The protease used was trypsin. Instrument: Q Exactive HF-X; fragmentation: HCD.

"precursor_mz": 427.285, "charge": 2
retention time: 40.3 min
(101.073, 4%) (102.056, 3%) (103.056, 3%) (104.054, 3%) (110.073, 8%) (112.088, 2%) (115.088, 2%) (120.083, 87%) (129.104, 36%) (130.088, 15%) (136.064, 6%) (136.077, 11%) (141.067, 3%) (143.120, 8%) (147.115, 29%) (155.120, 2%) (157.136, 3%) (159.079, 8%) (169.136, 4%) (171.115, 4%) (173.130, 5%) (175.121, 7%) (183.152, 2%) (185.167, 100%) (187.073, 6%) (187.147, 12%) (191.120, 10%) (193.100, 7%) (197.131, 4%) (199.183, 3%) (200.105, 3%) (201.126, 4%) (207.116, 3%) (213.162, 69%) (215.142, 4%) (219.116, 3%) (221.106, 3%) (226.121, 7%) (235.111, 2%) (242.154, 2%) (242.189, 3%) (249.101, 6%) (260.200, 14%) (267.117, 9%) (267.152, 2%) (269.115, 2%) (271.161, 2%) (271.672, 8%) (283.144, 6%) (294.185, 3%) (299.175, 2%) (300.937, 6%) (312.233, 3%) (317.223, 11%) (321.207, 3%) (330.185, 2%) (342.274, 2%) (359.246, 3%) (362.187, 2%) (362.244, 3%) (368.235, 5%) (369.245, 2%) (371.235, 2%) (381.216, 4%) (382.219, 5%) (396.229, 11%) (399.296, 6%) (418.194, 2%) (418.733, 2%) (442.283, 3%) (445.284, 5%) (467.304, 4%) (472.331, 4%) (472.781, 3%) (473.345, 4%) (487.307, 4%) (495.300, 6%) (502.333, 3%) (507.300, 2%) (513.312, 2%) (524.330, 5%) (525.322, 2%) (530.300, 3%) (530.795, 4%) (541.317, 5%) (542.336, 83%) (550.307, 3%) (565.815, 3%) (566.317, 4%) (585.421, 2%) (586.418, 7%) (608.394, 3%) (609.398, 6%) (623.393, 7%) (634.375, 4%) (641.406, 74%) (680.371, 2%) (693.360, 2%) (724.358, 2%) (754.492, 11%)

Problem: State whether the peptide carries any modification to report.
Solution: The answer is no.

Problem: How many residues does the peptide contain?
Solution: 8 residues in total.

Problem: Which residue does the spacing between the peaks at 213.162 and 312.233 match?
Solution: The gap is 99.071, which matches valine (V), residue mass 99.068.

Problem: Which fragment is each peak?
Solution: {"a2": 185.167, "y5": 542.336, "y6": 641.406, "b2": 213.162, "y1-H2O": 129.104, "y1": 147.115, "y1-NH3": 130.088, "y2": 260.200, "y3": 317.223, "y7": 754.492, "internal PQGL": 396.229, "internal GL-CO": 143.120, "y5++": 271.672, "internal PQ": 226.121, "internal PQG": 283.144, "y4": 445.284, "internal VP": 197.131, "internal VP-CO": 169.136, "internal GL": 171.115, "Q immonium": 101.073, "b3": 312.233, "y2-H2O": 242.189, "y6++": 321.207, "internal QGL": 299.175}

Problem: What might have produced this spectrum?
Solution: VIVPQGLK
Est. probability: 99%

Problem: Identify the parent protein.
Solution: ABC transporter substrate-binding protein/permease (KIJ07_05265, A0ABS7V4F1, Leuconostoc gelidum), residues 402 to 409; it is shared, with other genes numbering 1.